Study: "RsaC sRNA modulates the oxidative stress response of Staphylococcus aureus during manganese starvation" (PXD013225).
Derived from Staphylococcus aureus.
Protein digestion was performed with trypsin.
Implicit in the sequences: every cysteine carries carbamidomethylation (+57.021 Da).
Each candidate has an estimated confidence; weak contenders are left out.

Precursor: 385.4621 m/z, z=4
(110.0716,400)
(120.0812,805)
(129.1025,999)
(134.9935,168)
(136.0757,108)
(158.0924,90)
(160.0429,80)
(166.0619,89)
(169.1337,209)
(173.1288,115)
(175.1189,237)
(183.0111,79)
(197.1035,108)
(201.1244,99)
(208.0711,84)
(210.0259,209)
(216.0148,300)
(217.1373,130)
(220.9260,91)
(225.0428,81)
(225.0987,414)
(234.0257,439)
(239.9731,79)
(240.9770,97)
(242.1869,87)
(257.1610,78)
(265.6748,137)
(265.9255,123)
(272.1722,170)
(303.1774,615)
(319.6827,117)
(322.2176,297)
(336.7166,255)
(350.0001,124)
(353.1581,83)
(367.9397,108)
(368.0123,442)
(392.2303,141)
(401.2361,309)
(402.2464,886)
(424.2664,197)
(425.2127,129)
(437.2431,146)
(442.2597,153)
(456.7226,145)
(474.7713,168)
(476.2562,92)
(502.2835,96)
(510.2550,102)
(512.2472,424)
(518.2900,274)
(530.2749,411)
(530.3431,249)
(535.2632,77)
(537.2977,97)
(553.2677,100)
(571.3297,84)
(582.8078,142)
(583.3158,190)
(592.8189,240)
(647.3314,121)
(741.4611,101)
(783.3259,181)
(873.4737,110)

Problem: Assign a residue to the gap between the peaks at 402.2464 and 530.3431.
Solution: Measured gap 128.0967 versus residue mass 128.0950: a match to lysine (K).

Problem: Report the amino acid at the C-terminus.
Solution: Residue: arginine (R).

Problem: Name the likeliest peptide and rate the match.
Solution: LSHQSIDDLKVGAR (prob. 0.99)

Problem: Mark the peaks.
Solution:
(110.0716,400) imm H
(120.0812,805) unassigned
(129.1025,999) unassigned
(134.9935,168) unassigned
(136.0757,108) unassigned
(158.0924,90) y1-NH3
(160.0429,80) unassigned
(166.0619,89) unassigned
(169.1337,209) unassigned
(173.1288,115) a2
(175.1189,237) y1
(183.0111,79) unassigned
(197.1035,108) unassigned
(201.1244,99) b2
(208.0711,84) unassigned
(210.0259,209) unassigned
(216.0148,300) unassigned
(217.1373,130) unassigned
(220.9260,91) unassigned
(225.0428,81) unassigned
(225.0987,414) unassigned
(234.0257,439) unassigned
(239.9731,79) unassigned
(240.9770,97) unassigned
(242.1869,87) unassigned
(257.1610,78) y5-NH3^2
(265.6748,137) y5^2
(265.9255,123) unassigned
(272.1722,170) unassigned
(303.1774,615) y3
(319.6827,117) unassigned
(322.2176,297) y6^2
(336.7166,255) unassigned
(350.0001,124) unassigned
(353.1581,83) internal SHQ
(367.9397,108) unassigned
(368.0123,442) unassigned
(392.2303,141) unassigned
(401.2361,309) unassigned
(402.2464,886) y4
(424.2664,197) unassigned
(425.2127,129) unassigned
(437.2431,146) y8^2
(442.2597,153) unassigned
(456.7226,145) unassigned
(474.7713,168) unassigned
(476.2562,92) unassigned
(502.2835,96) unassigned
(510.2550,102) unassigned
(512.2472,424) unassigned
(518.2900,274) unassigned
(530.2749,411) unassigned
(530.3431,249) y5
(535.2632,77) b5-H2O
(537.2977,97) y10^2
(553.2677,100) b5
(571.3297,84) unassigned
(582.8078,142) unassigned
(583.3158,190) unassigned
(592.8189,240) y11-NH3^2
(647.3314,121) b12^2
(741.4611,101) unassigned
(783.3259,181) unassigned
(873.4737,110) y8

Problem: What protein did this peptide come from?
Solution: Cysteine--tRNA ligase (cysS, Q932G0), residues 154 to 167.

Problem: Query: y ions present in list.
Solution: y1, y3, y4, y5, y6, y8 and y10.